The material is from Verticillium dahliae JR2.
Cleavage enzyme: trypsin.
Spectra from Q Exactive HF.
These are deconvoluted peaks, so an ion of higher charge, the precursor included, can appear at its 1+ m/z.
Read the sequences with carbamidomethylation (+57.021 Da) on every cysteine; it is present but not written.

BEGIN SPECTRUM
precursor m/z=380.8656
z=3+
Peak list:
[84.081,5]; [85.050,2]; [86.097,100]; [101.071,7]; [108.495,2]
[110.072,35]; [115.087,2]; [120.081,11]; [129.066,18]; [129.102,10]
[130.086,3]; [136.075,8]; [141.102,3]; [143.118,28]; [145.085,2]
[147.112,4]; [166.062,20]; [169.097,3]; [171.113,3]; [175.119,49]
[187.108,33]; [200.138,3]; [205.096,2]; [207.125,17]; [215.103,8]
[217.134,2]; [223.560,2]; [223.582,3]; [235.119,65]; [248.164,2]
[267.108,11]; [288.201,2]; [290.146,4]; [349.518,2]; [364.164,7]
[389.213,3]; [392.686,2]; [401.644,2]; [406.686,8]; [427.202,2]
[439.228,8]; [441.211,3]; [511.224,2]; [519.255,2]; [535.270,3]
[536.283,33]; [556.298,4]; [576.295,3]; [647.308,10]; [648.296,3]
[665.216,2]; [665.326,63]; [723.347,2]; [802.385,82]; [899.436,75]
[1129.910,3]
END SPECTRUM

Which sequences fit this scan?
1. AGLPHEFVDR	99%

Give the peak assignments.
86.10: immonium L/I | 101.07: a2 | 110.07: immonium H | 120.08: immonium F | 129.07: b2 | 143.12: GL-CO internal | 171.11: GL internal | 175.12: y1 | 187.11: VD-CO internal | 207.13: PH-CO internal | 215.10: VD internal | 235.12: PH internal | 267.11: HE internal | 290.15: y2 | 364.16: PHE internal | 389.21: y3 | 392.69: y6-H2O^2 | 519.26: y4-NH3 | 535.27: y9^2 | 536.28: y4 | 648.30: y5-NH3 | 665.33: y5 | 802.39: y6 | 899.44: y7